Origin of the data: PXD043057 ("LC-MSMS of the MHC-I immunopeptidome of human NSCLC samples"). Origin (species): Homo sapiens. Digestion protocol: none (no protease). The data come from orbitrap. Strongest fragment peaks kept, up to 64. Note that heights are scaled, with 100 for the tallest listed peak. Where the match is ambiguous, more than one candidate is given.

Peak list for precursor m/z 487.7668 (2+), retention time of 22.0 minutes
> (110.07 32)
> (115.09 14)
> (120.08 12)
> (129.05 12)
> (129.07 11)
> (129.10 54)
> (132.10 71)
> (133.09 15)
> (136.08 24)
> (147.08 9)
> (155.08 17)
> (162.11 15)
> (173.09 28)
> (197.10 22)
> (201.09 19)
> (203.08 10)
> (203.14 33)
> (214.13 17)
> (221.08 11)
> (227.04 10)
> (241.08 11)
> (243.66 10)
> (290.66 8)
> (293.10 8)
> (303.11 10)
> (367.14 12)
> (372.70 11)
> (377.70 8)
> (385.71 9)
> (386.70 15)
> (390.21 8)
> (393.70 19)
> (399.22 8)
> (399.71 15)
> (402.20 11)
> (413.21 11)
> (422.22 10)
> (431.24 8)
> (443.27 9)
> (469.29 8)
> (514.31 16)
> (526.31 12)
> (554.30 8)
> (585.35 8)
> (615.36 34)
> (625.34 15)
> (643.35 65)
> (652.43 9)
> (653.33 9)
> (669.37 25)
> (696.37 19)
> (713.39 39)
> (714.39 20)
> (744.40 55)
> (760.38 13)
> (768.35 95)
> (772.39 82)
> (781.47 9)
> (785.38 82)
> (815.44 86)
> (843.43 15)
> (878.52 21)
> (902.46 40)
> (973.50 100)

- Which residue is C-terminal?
  Leucine or isoleucine (L/I)

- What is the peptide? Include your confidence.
  GRKTAEEAL
Estimated confidence: 0.99

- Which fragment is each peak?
  132.10 is y1 | 197.10 is b2-NH3 | 203.14 is y2 | 214.13 is b2 | 377.70 is b7-H2O++ | 386.70 is b7++ | 413.21 is b8-H2O++ | 422.22 is b8++ | 443.27 is b4 | 514.31 is b5 | 615.36 is a6 | 625.34 is b6-H2O | 643.35 is b6 | 744.40 is a7 | 772.39 is b7 | 815.44 is a8 | 843.43 is b8

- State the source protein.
  Ubiquitin-associated and SH3 domain-containing protein A (UBASH3A, P57075), residues 46 to 54.

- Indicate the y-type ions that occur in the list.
  y1 and y2.

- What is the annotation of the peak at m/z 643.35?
  m/z 643.35 is due to b6, that is, the first 6 residues (GRKTAE), charge 1+.